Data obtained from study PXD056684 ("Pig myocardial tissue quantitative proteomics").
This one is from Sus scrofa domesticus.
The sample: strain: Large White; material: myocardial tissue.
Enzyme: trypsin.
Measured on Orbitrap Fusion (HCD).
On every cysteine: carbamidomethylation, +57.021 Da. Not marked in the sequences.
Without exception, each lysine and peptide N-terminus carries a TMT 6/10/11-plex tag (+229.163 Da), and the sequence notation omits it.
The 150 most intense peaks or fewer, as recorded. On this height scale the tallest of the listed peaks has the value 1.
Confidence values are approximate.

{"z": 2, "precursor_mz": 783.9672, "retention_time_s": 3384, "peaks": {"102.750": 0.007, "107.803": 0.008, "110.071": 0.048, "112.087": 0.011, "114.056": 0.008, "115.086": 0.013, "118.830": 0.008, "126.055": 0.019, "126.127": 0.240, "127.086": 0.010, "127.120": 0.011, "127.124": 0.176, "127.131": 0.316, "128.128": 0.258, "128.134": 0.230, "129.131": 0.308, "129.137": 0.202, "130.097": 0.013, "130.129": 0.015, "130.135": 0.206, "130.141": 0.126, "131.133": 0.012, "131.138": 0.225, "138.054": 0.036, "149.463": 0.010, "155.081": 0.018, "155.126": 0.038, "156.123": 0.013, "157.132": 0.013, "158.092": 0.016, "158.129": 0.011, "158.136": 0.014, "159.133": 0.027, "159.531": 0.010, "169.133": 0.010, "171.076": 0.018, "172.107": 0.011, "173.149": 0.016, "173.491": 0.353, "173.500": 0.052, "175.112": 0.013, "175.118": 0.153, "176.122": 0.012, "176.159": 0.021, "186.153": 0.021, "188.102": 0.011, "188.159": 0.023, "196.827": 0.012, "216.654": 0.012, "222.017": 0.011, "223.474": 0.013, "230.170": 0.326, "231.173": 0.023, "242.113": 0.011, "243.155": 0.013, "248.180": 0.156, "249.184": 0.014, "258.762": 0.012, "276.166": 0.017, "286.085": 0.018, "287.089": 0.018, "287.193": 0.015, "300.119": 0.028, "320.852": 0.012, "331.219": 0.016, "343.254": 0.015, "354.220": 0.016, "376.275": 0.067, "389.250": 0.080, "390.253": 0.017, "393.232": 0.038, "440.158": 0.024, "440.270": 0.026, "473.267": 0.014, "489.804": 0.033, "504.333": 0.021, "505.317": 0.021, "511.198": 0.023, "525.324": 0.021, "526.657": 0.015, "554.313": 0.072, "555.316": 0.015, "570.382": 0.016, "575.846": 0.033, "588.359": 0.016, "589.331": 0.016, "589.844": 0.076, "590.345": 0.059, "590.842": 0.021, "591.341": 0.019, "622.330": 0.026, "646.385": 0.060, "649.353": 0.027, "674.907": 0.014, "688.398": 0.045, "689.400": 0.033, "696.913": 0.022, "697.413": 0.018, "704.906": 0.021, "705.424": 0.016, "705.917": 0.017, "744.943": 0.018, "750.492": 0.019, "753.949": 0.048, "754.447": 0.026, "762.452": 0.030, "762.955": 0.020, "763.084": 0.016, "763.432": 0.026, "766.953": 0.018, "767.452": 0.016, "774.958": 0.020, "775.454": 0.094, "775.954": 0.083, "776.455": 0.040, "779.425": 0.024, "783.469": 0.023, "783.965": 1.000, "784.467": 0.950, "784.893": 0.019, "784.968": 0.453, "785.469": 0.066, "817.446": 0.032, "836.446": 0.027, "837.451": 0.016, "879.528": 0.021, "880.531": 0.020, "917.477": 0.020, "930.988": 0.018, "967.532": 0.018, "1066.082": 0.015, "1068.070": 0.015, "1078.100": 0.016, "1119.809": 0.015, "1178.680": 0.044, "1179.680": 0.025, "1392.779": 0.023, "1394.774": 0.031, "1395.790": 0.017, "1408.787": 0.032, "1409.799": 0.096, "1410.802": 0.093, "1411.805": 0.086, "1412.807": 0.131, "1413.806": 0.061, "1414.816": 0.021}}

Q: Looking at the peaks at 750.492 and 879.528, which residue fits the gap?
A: Here the gap is 129.036, a match for glutamate (E) with its residue mass of 129.043.

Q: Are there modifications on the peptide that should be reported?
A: No modifications to list.

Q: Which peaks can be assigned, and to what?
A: {"783.965": "precursor++", "784.467": "precursor++ isotope", "784.968": "precursor++ 2nd isotope", "230.170": "tag ion", "127.131": "tag reporter", "129.131": "tag reporter", "128.128": "tag reporter", "126.127": "tag reporter", "128.134": "tag reporter", "131.138": "tag reporter", "130.135": "tag reporter", "129.137": "tag reporter", "127.124": "tag reporter", "175.118": "y1+", "130.141": "tag reporter", "775.454": "precursor-NH3++", "775.954": "precursor-NH3++ isotope", "389.250": "y3+", "589.844": "b6++", "785.469": "precursor++ 3rd isotope", "646.385": "b7++", "590.345": "b6++ isotope", "688.398": "y6+", "1178.680": "b6+", "776.455": "precursor-NH3++ 2nd isotope", "393.232": "b1+", "689.400": "y6+ isotope", "489.804": "b4++", "817.446": "y7+", "1179.680": "b6+ isotope", "231.173": "tag ion isotope", "696.913": "b8++", "879.528": "b3+", "525.324": "b5++", "590.842": "b6++ 2nd isotope", "774.958": "precursor-H2O++", "880.531": "b3+ isotope", "591.341": "b6++ 3rd isotope", "750.492": "b2+", "697.413": "b8++ isotope", "390.253": "y3+ isotope", "276.166": "y2+", "589.331": "y5+", "158.092": "y1-NH3+", "130.129": "tag reporter", "131.133": "tag reporter", "176.122": "y1+ isotope", "127.120": "tag reporter", "112.087": "imm. R-NH3"}

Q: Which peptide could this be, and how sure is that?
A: YKEVAELTR
Confidence: 99%
Not ruled out: n/a

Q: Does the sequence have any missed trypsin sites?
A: Missed cleavage count: 1; located after K2.

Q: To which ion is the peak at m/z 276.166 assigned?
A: mz=276.166; ion=y2+; description=the last 2 residues (TR), charge 1+